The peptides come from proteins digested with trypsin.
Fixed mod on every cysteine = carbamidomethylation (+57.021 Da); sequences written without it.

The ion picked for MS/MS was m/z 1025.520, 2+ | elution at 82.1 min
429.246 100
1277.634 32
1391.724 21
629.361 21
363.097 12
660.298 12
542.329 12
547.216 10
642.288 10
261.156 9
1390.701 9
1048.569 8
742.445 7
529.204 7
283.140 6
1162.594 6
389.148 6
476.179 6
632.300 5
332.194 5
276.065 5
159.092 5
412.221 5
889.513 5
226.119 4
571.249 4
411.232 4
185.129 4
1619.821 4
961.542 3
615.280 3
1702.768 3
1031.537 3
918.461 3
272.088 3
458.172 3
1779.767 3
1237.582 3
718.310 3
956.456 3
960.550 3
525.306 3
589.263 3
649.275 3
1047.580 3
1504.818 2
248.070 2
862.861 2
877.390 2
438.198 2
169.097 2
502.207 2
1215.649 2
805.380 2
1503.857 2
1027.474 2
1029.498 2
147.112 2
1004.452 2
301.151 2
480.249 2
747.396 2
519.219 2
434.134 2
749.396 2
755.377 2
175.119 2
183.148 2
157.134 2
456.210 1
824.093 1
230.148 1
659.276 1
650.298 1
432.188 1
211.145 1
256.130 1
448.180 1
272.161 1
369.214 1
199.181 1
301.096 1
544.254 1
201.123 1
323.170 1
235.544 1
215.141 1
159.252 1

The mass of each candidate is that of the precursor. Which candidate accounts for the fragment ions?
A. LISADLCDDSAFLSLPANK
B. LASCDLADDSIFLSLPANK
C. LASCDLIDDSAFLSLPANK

The peptide is LASCDLIDDSAFLSLPANK (C).

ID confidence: 0.90
Assigned peaks: y1 147.112; a2 157.134; internal PA 169.097; internal LP-CO 183.148; b2 185.129; internal LS 201.123; internal LP 211.145; internal SC 248.070; y2 261.156; b3 272.161; internal CD 276.065; internal PAN 283.140; y3 332.194; internal SCD 363.097; internal SLPA 369.214; internal CDL 389.148; y4-H2O 411.232; y4-NH3 412.221; y4 429.246; b4 432.188; internal ASCD 434.134; internal SCDL 476.179; a5 519.219; y5-NH3 525.306; b5-H2O 529.204; y5 542.329; b5 547.216; y6 629.361; b6-H2O 642.288; b6 660.298; y7 742.445; b7-H2O 755.377; y8 889.513; y9 960.550; y10 1047.580; y11 1162.594; y12 1277.634; y13 1390.701